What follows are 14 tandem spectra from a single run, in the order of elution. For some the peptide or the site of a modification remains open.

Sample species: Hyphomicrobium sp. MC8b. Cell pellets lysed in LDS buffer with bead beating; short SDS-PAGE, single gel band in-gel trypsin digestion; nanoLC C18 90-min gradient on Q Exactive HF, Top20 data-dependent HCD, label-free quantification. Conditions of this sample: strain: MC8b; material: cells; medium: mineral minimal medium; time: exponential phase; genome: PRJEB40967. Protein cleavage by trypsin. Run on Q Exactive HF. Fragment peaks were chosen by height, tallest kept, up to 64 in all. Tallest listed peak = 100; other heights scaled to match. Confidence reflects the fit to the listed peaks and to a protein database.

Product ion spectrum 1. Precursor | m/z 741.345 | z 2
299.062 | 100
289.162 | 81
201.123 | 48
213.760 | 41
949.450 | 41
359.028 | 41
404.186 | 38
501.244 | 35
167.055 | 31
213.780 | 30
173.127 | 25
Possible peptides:
1) SIAM(+15.99)NPVDHPN(+0.98)GGR | 90%
Fragment ions: 173.127 -> a2, 201.123 -> b2, 289.162 -> y3, 404.186 -> y4, 501.244 -> y5, 949.450 -> y9

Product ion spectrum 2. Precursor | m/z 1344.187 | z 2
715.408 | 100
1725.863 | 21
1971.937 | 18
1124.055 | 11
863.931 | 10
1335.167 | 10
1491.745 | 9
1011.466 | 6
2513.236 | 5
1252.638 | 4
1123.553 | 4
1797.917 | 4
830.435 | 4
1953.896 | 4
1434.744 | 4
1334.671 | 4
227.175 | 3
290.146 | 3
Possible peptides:
1) IIVDTYGGAAPHGGGAFSGKDPTKVDR with an M+1 precursor | 90%
Fragment ions: 227.175 -> b2, 290.146 -> y2, 715.408 -> y6, 830.435 -> y7, 1123.553 -> y23²⁺, 1124.055 -> y23²⁺ isotope, 1252.638 -> b13, 1334.671 -> precursor-H2O²⁺, 1335.167 -> precursor-NH3²⁺, 1434.744 -> y14, 1491.745 -> y15, 1725.863 -> y17, 1971.937 -> b21

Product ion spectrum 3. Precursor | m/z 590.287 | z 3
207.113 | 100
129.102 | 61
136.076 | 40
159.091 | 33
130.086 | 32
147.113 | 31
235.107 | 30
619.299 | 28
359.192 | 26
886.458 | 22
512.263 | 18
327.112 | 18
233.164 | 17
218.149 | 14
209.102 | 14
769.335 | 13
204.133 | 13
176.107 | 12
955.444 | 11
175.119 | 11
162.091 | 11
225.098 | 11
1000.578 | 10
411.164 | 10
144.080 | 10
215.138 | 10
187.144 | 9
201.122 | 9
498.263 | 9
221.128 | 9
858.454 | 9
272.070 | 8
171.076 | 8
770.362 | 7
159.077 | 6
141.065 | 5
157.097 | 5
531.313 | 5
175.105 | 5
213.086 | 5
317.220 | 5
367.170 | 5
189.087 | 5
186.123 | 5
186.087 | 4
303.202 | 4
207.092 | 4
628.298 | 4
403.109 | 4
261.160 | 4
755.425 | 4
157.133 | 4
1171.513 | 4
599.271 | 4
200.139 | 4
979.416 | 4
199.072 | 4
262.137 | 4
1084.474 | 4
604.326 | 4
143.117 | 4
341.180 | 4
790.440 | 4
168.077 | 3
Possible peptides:
1) SFLFTSESVSEGHPDK with an M+2 precursor | 90%
Fragment ions: 129.102 -> y1-H2O, 130.086 -> y1-NH3, 147.113 -> y1, 207.113 -> a2, 235.107 -> b2, 262.137 -> y2, 341.180 -> y3-H2O, 359.192 -> y3, 769.335 -> y7, 955.444 -> y9, 1084.474 -> y10, 1171.513 -> y11

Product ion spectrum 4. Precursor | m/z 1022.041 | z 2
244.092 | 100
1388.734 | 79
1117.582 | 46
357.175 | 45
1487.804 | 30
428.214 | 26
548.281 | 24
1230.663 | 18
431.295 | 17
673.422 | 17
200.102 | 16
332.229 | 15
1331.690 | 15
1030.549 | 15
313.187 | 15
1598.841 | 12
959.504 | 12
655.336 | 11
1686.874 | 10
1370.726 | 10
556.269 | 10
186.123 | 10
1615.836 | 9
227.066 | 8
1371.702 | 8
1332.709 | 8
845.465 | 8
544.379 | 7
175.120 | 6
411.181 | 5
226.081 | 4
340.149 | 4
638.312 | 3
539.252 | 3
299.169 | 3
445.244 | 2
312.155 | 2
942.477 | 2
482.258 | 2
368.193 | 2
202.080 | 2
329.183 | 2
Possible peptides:
1) DQIAQVGTISANGDE(+14.02)VVGKK | 55%
Fragment ions: 186.123 -> GK internal, 200.102 -> AQ internal, 226.081 -> b2-H2O, 227.066 -> b2-NH3, 244.092 -> b2, 299.169 -> AQV internal, 313.187 -> QIA internal, 329.183 -> a3, 332.229 -> y3, 340.149 -> b3-NH3, 357.175 -> b3, 411.181 -> b4-NH3, 428.214 -> b4, 431.295 -> y4, 539.252 -> b5-NH3, 556.269 -> b5, 638.312 -> b6-NH3, 655.336 -> b6, 673.422 -> y6, 845.465 -> y8, 942.477 -> y9-NH3, 959.504 -> y9, 1030.549 -> y10, 1117.582 -> y11, 1230.663 -> y12, 1331.690 -> y13, 1370.726 -> y14-H2O, 1371.702 -> y14-NH3, 1388.734 -> y14, 1487.804 -> y15, 1598.841 -> y16-NH3, 1615.836 -> y16, 1686.874 -> y17

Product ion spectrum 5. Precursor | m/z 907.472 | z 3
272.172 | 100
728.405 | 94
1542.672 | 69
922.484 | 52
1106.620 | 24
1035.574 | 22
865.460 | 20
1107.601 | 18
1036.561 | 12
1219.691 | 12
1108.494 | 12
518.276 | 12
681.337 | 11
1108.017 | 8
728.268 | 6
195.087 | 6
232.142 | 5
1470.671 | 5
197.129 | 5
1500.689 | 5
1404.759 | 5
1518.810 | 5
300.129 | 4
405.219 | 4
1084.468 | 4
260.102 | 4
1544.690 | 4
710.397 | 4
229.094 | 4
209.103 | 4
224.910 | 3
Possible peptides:
1) GLGWDTEKVNVN(+0.98)GGAIAIGHPIGASGAR with an M+2 precursor | 50%
2) GLGWDTEKVN(+0.98)VNGGAIAIGHPIGASGAR with an M+2 precursor | 35%
Fragment ions (top candidate): 195.087 -> GH internal, 518.276 -> y6, 710.397 -> y8-H2O, 728.405 -> y8, 865.460 -> y9, 922.484 -> y10, 1035.574 -> y11, 1036.561 -> y22-NH3²⁺, 1106.620 -> y12, 1219.691 -> y13, 1404.759 -> y16

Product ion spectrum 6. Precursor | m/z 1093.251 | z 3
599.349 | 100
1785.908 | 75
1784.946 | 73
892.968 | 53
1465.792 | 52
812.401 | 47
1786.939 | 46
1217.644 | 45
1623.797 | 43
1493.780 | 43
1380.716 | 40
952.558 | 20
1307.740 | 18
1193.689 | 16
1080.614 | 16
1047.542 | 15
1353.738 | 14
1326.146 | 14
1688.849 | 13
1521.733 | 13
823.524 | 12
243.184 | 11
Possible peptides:
1) IRLTN(+0.98)GYEVIGYIPGEGHNLQEHSVVLIR | 85%
Fragment ions: 599.349 -> b5, 823.524 -> y7, 892.968 -> y16²⁺, 952.558 -> y8, 1047.542 -> b9, 1080.614 -> y9, 1193.689 -> y10, 1217.644 -> b11, 1307.740 -> y11, 1380.716 -> b12, 1465.792 -> a13, 1493.780 -> b13, 1784.946 -> y16

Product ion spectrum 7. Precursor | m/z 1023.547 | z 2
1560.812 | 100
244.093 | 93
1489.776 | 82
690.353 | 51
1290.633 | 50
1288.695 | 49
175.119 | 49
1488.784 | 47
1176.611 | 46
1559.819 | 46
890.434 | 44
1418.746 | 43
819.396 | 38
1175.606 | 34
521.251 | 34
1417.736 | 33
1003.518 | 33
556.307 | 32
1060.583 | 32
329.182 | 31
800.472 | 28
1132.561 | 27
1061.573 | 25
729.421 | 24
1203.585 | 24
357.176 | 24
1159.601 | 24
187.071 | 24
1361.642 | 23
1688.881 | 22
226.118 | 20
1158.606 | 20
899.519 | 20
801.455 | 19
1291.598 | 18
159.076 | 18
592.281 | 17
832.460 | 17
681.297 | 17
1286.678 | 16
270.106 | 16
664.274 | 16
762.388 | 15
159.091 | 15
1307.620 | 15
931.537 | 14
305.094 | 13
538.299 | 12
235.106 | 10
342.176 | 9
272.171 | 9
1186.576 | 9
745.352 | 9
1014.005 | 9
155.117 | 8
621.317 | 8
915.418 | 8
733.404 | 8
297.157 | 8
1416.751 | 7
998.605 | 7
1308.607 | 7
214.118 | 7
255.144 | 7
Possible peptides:
1) DAGLKAAEIDEVVLVGGMTR with an M+2 precursor | 99%
Source protein: Chaperone protein DnaK (dnaK, A0A1I7NT71)
Fragment ions: 159.076 -> a2, 175.119 -> y1, 187.071 -> b2, 214.118 -> VGG internal, 244.093 -> b3, 329.182 -> a4, 357.176 -> b4, 521.251 -> y5, 538.299 -> b6-H2O, 556.307 -> b6, 733.404 -> y7, 832.460 -> y8, 931.537 -> y9, 1060.583 -> y10, 1175.606 -> y11, 1176.611 -> y11 isotope, 1288.695 -> y12, 1417.736 -> y13, 1418.746 -> y13 isotope, 1488.784 -> y14, 1489.776 -> y14 isotope, 1559.819 -> y15, 1560.812 -> y15 isotope

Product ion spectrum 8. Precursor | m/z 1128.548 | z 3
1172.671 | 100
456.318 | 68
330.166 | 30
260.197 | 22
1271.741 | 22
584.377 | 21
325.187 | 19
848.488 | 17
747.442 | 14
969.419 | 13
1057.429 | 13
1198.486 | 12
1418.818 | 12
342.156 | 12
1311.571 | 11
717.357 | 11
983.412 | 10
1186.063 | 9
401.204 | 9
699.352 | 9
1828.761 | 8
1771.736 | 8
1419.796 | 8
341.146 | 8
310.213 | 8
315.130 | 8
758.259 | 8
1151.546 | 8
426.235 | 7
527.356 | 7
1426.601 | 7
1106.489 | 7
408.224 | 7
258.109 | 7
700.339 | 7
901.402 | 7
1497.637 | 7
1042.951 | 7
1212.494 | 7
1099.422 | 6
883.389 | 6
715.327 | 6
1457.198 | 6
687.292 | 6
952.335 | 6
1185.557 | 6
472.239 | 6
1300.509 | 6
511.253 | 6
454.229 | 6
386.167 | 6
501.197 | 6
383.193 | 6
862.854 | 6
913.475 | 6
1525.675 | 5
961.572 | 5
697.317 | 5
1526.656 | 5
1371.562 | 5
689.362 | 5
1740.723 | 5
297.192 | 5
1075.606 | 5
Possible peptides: unknown

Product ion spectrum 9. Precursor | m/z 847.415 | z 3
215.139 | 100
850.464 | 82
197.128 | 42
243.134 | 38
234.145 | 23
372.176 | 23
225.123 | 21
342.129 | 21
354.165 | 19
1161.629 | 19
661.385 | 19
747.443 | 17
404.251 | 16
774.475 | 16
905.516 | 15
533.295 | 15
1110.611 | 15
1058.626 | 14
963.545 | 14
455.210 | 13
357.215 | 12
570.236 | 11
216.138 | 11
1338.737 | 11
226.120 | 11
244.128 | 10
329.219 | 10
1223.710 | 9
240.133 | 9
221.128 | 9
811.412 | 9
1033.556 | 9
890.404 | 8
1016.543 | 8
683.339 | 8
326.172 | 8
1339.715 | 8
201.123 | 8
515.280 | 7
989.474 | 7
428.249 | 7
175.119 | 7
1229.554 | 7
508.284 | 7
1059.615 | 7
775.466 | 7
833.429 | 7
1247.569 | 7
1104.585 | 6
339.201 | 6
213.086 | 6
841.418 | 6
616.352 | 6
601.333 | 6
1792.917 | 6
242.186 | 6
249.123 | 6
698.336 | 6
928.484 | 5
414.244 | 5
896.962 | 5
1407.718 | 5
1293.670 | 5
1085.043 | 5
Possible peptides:
1) EIELEDKFEN(+0.98)MGAQMLKEVASK | 70%
2) EIELEDKFENMGAQMLKEVASK with an M+1 precursor | 5%
Either deamidation, or the instrument picked a heavier isotope.
Fragment ions (top candidate): 215.139 -> a2, 216.138 -> y2-H2O, 225.123 -> b2-H2O, 234.145 -> y2, 242.186 -> LK internal, 243.134 -> b2, 244.128 -> DK internal, 339.201 -> KEV-H2O internal, 354.165 -> b3-H2O, 357.215 -> KEV internal, 372.176 -> b3, 404.251 -> y4, 428.249 -> KEVA internal, 508.284 -> y9-H2O²⁺, 515.280 -> y5-H2O, 533.295 -> y5, 661.385 -> y6, 774.475 -> y7, 841.418 -> precursor-H2O³⁺, 905.516 -> y8, 1016.543 -> y9-NH3, 1033.556 -> y9, 1085.043 -> y19²⁺, 1161.629 -> y11, 1407.718 -> y13

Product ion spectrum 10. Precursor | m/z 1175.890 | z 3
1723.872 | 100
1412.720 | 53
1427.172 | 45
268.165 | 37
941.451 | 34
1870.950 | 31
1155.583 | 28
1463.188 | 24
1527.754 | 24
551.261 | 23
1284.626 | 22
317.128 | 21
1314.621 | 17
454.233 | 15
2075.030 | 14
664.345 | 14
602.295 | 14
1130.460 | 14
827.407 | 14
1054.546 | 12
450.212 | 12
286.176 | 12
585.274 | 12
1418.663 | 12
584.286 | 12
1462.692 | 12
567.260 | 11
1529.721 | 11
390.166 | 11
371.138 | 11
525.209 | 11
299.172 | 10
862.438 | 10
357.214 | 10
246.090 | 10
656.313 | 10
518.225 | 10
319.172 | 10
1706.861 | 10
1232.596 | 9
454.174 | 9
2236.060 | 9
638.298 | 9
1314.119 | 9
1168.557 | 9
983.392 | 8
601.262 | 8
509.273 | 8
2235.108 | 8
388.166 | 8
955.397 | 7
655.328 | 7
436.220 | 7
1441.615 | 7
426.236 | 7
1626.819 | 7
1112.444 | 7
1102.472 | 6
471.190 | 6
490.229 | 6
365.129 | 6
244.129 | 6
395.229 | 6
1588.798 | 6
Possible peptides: unknown

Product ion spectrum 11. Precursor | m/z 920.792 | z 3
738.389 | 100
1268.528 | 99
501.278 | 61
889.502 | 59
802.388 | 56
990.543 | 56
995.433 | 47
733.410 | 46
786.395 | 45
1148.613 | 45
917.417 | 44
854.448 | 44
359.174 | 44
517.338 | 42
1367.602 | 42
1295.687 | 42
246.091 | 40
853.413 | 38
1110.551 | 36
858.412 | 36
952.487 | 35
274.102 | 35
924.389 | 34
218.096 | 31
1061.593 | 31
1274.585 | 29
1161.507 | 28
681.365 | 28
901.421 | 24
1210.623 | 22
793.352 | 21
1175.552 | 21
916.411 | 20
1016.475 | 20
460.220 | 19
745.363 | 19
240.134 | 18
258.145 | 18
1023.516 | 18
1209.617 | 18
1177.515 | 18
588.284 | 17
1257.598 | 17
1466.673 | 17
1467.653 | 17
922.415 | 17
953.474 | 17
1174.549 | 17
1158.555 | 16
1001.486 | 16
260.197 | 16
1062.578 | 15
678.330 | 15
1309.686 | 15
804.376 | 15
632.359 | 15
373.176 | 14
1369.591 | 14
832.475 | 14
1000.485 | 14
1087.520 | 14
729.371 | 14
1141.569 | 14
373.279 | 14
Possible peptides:
1) NMITGAAQMDGAILVVSAVDGPM(+15.99)PQTR with an M+1 precursor | 85%
2) NMITGAAQMDGAILVVSAVDGP(+15.99)MPQTR with an M+1 precursor | 10%
Same sequence; the site is what is uncertain.
Fragment ions (top candidate): 218.096 -> a2, 240.134 -> VSA-H2O internal, 246.091 -> b2, 258.145 -> VSA internal, 359.174 -> b3, 460.220 -> b4, 501.278 -> y4, 588.284 -> b6, 678.330 -> y13-NH3²⁺, 681.365 -> y6-CH4SO, 738.389 -> y7-CH4SO, 745.363 -> y6, 802.388 -> y7, 853.413 -> y8-CH4SO, 917.417 -> y8, 952.487 -> y9-CH4SO, 1016.475 -> y9, 1023.516 -> y10-CH4SO, 1087.520 -> y10, 1110.551 -> y11-CH4SO, 1141.569 -> y23-H2O²⁺, 1161.507 -> b12, 1174.549 -> y11, 1175.552 -> y11 isotope, 1209.617 -> y12-CH4SO, 1210.623 -> y12-CH4SO isotope, 1274.585 -> b13

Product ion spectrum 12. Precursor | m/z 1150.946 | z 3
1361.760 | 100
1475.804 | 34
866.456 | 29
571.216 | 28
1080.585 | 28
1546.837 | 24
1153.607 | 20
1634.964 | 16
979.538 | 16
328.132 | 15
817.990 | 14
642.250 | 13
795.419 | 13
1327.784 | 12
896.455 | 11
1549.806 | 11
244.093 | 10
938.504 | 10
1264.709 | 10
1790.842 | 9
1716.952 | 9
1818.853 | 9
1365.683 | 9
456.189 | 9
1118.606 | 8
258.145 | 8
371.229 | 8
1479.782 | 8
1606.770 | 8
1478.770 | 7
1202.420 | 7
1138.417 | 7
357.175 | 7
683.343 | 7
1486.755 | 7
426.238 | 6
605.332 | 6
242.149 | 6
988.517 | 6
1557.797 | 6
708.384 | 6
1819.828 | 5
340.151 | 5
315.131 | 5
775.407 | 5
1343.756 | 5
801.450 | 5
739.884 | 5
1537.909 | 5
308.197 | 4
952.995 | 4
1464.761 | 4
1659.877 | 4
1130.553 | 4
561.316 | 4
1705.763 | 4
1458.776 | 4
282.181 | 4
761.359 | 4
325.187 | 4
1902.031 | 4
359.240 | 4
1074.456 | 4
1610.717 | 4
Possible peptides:
1) KALYEPVHGSAPDIAGQGLANPIATIASFGMALR(+14.02) | 60%
Fragment ions: 242.149 -> IAG internal, 282.181 -> PIA internal, 325.187 -> NPI internal, 357.175 -> DIAG internal, 561.316 -> y5, 605.332 -> b5, 683.343 -> b13²⁺, 708.384 -> y6, 739.884 -> b14²⁺, 775.407 -> b15²⁺, 795.419 -> y7, 801.450 -> b7, 866.456 -> y8, 896.455 -> b18²⁺, 938.504 -> b8, 952.995 -> b19²⁺, 979.538 -> y9, 988.517 -> b20²⁺, 1080.585 -> y10, 1153.607 -> b11, 1264.709 -> y12, 1343.756 -> y13-H2O, 1361.760 -> y13, 1365.683 -> b13, 1458.776 -> y14-NH3, 1475.804 -> y14, 1478.770 -> b14, 1479.782 -> b14 isotope, 1546.837 -> y15, 1549.806 -> b15, 1716.952 -> y17, 1902.031 -> y19

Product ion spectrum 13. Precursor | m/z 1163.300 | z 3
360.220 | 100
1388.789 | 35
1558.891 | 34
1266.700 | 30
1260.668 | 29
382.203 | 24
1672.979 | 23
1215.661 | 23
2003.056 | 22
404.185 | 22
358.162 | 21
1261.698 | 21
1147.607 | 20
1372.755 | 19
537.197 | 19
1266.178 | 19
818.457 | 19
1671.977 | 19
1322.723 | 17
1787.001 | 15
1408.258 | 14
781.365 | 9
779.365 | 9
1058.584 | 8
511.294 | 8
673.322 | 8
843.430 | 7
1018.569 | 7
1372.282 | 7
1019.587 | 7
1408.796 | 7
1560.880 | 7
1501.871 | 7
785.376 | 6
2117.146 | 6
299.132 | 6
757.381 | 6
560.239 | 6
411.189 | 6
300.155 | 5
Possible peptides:
1) AMLEDIAVLTGGTVISEDLGIKLETVTLD(+14.02)MLGR | 20%
2) AMLEDIAVLTGGTVISEDLGIKLE(+14.02)TVTLDMLGR | 15%
Same sequence; the site is what is uncertain.
Fragment ions (top candidate): 300.155 -> DIA internal, 358.162 -> LED internal, 560.239 -> b5, 673.322 -> b6, 843.430 -> b8, 1261.698 -> y11, 1266.700 -> y24²⁺, 1372.755 -> y26²⁺, 1408.258 -> y27²⁺, 1672.979 -> y15, 2117.146 -> y19

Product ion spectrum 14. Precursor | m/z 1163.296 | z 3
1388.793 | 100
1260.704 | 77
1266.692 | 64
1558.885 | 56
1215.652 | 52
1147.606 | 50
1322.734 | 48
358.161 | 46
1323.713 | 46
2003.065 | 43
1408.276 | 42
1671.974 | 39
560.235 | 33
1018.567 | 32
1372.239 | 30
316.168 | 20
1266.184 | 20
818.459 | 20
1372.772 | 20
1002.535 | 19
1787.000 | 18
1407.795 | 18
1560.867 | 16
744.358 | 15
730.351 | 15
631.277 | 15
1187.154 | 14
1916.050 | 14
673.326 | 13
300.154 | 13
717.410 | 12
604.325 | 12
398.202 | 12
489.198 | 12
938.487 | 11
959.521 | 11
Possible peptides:
1) AMLEDIAVLTGGTVISED(+14.02)LGIKLETVTLDMLGR | 10%
2) AMLEDIAVLTGGTVISEDLGIKLETVTLD(+14.02)MLGR | 10%
3) AMLEDIAVLTGGTVISE(+14.02)DLGIKLETVTLDMLGR | 5%
4) AMLEDIAVLTGGTVISEDLGIKLE(+14.02)TVTLDMLGR | 5%
Same sequence; the site is what is uncertain.
Fragment ions (top candidate): 300.154 -> DIA internal, 316.168 -> b3, 358.161 -> LED internal, 489.198 -> MLED internal, 560.235 -> b5, 673.326 -> b6, 744.358 -> b7, 938.487 -> b9-H2O, 1002.535 -> y18²⁺, 1266.692 -> y24²⁺, 1372.772 -> y26²⁺, 1408.276 -> y27²⁺